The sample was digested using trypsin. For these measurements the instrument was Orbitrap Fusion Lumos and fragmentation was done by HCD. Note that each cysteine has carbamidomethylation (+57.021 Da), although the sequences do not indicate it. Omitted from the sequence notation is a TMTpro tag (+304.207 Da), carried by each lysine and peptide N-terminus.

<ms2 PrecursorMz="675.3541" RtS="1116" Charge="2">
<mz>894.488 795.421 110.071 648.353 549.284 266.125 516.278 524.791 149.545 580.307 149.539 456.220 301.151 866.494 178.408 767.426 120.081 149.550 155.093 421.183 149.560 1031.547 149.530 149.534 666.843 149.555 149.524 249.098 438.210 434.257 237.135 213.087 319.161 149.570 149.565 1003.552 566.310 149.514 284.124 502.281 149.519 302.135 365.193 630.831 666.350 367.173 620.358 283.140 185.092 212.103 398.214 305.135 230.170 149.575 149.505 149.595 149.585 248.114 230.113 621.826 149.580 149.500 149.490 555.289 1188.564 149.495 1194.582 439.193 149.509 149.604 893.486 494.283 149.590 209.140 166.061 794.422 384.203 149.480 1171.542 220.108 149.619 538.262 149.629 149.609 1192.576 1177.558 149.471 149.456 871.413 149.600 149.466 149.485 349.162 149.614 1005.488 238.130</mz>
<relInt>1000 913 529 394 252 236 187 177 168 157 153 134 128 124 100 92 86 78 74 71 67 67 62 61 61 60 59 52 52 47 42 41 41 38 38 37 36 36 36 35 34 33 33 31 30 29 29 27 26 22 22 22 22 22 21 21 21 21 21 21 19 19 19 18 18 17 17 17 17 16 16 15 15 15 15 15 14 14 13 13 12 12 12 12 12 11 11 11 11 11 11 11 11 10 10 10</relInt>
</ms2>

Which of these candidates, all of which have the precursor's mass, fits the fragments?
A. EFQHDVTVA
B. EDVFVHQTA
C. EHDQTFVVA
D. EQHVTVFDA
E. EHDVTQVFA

(B)
Matched b and y ions per candidate: 2 for A, 12 for B, 2 for C, 2 for D and 2 for E.

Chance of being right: 99%
Labelled peaks: 110.071 [H immonium], 120.081 [F immonium], 209.140 [internal-VH-CO], 212.103 [internal-QT-H2O], 230.113 [internal-QT], 237.135 [internal-VH], 238.130 [internal-HQ-CO], 266.125 [internal-HQ], 301.151 [y(3)-H2O], 302.135 [y(3)-NH3], 319.161 [y(3)], 349.162 [internal-HQT-H2O], 365.193 [internal-VHQ], 367.173 [internal-HQT], 384.203 [internal-FVH], 434.257 [b(1)], 438.210 [y(4)-H2O], 439.193 [y(4)-NH3], 456.220 [y(4)], 516.278 [b(6)^2], 538.262 [y(5)-NH3], 549.284 [b(2)], 555.289 [y(5)], 580.307 [b(7)^2], 620.358 [a(3)], 621.826 [b(8)-H2O^2], 630.831 [b(8)^2], 648.353 [b(3)], 666.350 [precursor-H2O^2], 666.843 [precursor-NH3^2], 767.426 [a(4)], 795.421 [b(4)], 866.494 [a(5)], 894.488 [b(5)], 1003.552 [a(6)], 1031.547 [b(6)]